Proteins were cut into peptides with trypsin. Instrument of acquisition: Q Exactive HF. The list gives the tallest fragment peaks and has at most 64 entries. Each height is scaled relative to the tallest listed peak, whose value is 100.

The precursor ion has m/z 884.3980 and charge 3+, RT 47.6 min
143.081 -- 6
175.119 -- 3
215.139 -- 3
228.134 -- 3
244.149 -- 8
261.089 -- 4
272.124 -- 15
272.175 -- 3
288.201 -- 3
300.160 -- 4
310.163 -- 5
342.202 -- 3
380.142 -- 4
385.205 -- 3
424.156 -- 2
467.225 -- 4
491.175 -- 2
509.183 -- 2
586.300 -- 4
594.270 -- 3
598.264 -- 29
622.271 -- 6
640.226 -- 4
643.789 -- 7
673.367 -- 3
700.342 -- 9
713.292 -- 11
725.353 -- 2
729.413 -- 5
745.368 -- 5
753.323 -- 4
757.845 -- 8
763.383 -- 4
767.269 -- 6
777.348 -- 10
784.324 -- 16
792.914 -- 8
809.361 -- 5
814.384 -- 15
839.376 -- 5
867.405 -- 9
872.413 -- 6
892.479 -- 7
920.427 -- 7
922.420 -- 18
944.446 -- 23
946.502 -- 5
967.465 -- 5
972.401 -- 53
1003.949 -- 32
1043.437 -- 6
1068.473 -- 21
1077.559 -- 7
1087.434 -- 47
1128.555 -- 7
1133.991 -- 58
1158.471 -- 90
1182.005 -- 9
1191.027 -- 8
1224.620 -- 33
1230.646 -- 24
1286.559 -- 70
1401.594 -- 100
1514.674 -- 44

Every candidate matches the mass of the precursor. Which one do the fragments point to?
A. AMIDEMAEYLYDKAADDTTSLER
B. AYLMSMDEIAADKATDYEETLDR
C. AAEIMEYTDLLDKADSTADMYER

C

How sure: firm
Ions assigned: 143.081 b2+, 175.119 y1+, 261.089 internal-ME, 272.124 b3+, 342.202 internal-DLL, 380.142 internal-YTD, 385.205 b4+, 424.156 internal-MEY, 467.225 y3+, 598.264 y4+, 643.789 y11++, 713.292 y5+, 757.845 y13++, 784.324 y6+, 814.384 y14++, 922.420 y16++, 972.401 y8+, 1003.949 y17++, 1068.473 y18++, 1087.434 y9+, 1133.991 y19++, 1158.471 y10+, 1286.559 y11+, 1401.594 y12+, 1514.674 y13+